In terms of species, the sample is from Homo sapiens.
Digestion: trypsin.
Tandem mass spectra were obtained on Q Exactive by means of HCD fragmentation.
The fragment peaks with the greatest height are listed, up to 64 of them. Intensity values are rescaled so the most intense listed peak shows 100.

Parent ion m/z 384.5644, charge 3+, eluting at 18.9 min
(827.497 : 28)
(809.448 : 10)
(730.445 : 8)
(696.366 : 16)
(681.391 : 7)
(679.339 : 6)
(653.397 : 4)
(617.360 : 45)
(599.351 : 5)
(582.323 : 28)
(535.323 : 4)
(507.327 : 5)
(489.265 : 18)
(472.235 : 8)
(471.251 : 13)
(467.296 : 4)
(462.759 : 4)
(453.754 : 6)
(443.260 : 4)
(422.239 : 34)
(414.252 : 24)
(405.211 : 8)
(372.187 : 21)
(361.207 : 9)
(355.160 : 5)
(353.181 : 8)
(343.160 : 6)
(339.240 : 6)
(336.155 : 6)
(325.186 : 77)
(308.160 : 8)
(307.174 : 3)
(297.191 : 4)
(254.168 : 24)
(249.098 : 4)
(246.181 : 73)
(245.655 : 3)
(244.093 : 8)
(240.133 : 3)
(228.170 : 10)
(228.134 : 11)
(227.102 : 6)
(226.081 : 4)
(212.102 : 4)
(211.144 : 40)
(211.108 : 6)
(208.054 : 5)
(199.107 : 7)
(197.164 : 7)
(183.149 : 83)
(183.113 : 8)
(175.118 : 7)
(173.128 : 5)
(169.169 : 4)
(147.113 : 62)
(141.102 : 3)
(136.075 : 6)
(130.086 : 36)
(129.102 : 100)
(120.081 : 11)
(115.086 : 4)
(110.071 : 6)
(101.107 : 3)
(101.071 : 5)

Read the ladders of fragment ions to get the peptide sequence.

The 3+ precursor at m/z 384.5644 corresponds to a neutral mass of 1150.671 Da.

y ions read from the C-terminal end; the starting point is water plus a proton (19.018):
y1 147.113: +128.095 = K
y2 246.181: +99.068 = V
y3 361.207: +115.026 = D
y4 489.265: +128.058 = Q
y5 617.360: +128.095 = K
y6 730.445: +113.085 = L/I
y7 827.497: +97.052 = P
MH+ exceeds the last y ion by 324.18, corresponding to a gap that this step does not resolve

b series, read from the N-terminus, beginning at a proton (1.007):
b2 211.144: +210.137 = a gap (could be L/I + P, in either order)
b3 325.186: +114.042 = N
b4 422.239: +97.053 = P
b5 535.323: +113.084 = L/I

The steps fix (210.137 Da)NPLKQDVK, where a mass stands for residues that they leave open. Mass does not tell L from I, so L stands for either.

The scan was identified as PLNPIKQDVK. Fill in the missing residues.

PL accounts for the 210.137 gap (calc. 210.137).
The whole peptide comes to 1150.671 Da, against 1150.671 measured.

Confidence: 99%
Identified fragments:
- imm. Q, 101.071
- imm. K, 101.107
- y(1)-H2O+, 129.102
- y(1)-NH3+, 130.086
- y(1)+, 147.113
- a(2)+, 183.149
- b(2)+, 211.144
- internal-NP, 212.102
- internal-LN, 228.134
- y(2)-H2O+, 228.170
- internal-QD, 244.093
- y(2)+, 246.181
- a(3)+, 297.191
- b(3)-H2O+, 307.174
- b(3)-NH3+, 308.160
- b(3)+, 325.186
- internal-PIK, 339.240
- internal-QDV, 343.160
- y(3)+, 361.207
- internal-KQD, 372.187
- b(4)-NH3+, 405.211
- y(7)++, 414.252
- b(4)+, 422.239
- b(8)++, 453.754
- y(8)-NH3++, 462.759
- internal-PIKQ, 467.296
- y(4)-H2O+, 471.251
- y(4)-NH3+, 472.235
- y(4)+, 489.265
- a(5)+, 507.327
- b(5)+, 535.323
- internal-PIKQD, 582.323
- y(5)-H2O+, 599.351
- y(5)+, 617.360
- internal-PIKQDV, 681.391
- y(6)+, 730.445
- y(7)+, 827.497